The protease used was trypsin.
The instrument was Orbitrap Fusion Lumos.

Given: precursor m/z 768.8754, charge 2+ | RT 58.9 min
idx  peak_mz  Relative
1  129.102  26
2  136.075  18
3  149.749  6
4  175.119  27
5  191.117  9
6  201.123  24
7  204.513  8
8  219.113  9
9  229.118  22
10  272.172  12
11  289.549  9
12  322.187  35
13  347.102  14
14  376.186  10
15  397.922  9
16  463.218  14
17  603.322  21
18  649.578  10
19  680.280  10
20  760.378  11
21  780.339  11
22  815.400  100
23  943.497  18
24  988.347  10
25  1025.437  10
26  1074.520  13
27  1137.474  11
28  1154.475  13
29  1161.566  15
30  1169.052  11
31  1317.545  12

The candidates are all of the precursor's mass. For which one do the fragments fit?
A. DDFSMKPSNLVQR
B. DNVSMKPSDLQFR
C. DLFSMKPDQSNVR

C
b and y ions with a match: 1 for A, 2 for B and 8 for C.

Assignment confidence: firm, 99%
Labelled peaks: 175.119 -> y1 | 201.123 -> a2 | 229.118 -> b2 | 376.186 -> b3 | 463.218 -> b4 | 603.322 -> y5 | 815.400 -> y7 | 943.497 -> y8 | 1161.566 -> y10